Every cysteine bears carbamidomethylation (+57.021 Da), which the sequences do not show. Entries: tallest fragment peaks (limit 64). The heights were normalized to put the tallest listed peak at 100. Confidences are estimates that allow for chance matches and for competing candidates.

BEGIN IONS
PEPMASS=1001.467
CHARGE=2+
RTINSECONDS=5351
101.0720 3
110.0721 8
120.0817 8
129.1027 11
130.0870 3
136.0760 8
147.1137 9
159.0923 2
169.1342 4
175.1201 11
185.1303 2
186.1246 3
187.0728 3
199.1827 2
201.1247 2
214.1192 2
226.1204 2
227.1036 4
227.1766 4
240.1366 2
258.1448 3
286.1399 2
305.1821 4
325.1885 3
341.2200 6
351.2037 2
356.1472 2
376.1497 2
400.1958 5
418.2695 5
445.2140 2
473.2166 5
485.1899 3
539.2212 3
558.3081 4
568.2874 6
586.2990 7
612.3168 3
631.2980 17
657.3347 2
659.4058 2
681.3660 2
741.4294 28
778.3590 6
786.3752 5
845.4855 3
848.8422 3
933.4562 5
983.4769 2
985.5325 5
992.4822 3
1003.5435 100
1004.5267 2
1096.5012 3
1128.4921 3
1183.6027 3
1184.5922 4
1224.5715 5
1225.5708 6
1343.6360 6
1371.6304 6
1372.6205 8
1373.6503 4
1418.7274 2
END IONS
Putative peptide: RAGDSVAEFYQFPEEEK
Confidence in the match: 0.99
Mods: none; Share of listed intensity explained: 33%; Bond coverage: 9 of 16; Species: Candida albicans
Assigned peaks: Q immonium 101.0720, F immonium 120.0817, y1-H2O+ 129.1027, y1-NH3+ 130.0870, Y immonium 136.0760, y1+ 147.1137, y2-H2O+ 258.1448, internal PEE 356.1472, b4+ 400.1958, internal PEEE 485.1899, b6-H2O+ 568.2874, b6+ 586.2990, y5+ 631.2980, b7+ 657.3347, y6+ 778.3590, b8+ 786.3752, b9+ 933.4562, b10+ 1096.5012, b11+ 1224.5715, b11+ isotope 1225.5708, a12+ 1343.6360, b12+ 1371.6304

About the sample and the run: The sample was sourced from Candida albicans. Conditions of this sample: material: isolated mitochondria; extract: FASP trypsin digest. The proteins underwent trypsin digestion. These are HCD spectra acquired on LTQ Orbitrap Elite.